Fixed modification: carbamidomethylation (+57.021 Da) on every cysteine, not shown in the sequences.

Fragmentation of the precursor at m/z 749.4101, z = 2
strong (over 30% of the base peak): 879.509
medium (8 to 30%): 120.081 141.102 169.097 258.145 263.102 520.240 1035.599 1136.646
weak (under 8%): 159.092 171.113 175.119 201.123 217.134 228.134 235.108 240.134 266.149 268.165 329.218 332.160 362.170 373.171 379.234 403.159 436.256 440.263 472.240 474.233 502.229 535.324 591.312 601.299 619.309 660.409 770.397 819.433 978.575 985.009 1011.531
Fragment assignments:
879.509 y7
263.102 b2
1136.646 y10
1035.599 y9
120.081 immonium F
520.240 b5
258.145 int. VTG
362.170 b3
502.229 b5-H2O
978.575 y8
175.119 y1
235.108 a2
201.123 int. VT
240.134 int. VTG-H2O
373.171 int. DVTG
591.312 a6
332.160 int. PSF
440.263 y7^2
619.309 b6
601.299 b6-H2O
Top candidate: FDVTGVPSFILFR
Assignment confidence: near certain, 99%
Not ruled out: none in contention
Mods: none
Formula: C73H108N16O18
Calculated mass: 1496.8028 Da
Bonds covered: 6 of 12
From protein: Thioredoxin domain-containing protein (PSYICH_LOCUS1793, A0A9P0CEC5)
Residues: 195-207

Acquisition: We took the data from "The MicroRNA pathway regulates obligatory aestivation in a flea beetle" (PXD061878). The sample analysed here came from Psylliodes chrysocephalus. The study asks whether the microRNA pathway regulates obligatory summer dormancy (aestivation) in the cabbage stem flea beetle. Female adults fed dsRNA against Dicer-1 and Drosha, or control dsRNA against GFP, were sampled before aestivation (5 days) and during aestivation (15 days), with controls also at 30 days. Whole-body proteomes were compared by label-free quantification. The sample: material: whole body, adult females (pool of 4). Digestion: trypsin. Mass spectrometer: Q Exactive. Fragmentation method: HCD.